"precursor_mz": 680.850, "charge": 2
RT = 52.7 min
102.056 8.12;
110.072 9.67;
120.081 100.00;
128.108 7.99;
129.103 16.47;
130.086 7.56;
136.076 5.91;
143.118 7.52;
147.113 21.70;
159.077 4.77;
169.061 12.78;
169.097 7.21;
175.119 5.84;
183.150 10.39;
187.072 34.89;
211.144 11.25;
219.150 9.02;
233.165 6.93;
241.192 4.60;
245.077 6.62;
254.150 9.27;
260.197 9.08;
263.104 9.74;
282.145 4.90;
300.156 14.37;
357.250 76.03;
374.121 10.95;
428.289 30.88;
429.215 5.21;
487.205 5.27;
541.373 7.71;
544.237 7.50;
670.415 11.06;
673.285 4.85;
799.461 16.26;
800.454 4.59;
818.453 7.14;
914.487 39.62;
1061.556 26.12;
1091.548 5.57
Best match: EGLFDEEIAPLK
How sure: 99%
Modified residues: none; Intensity explained: 86%; Precursor neutral mass: 1359.685 Da; Order not fixed by the main ion series: E1-G2
Fragment ions: 120.081 [imm(F)], 357.250 [y3], 914.487 [y8], 187.072 [b2], 428.289 [y4], 1061.556 [y9], 147.113 [y1], 129.103 [y1-H2O], 799.461 [y7], 300.156 [b3], 169.061 [b2-H2O], 211.144 [int PL], 670.415 [y6], 374.121 [int DEE], 183.150 [int PL-CO], 263.104 [int FD], 260.197 [y2], 102.056 [a1], 541.373 [y5], 130.086 [y1-NH3], 544.237 [b5-H2O], 169.097 [int AP], 245.077 [int DE], 487.205 [int DEEI], 429.215 [b4-H2O], 282.145 [b3-H2O], 673.285 [b6-H2O], 159.077 [a2]

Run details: The biological material was derived from Fusarium graminearum. Sample conditions: extract: stress granule-enriched fraction. Digested with trypsin. MS/MS acquired on Q Exactive.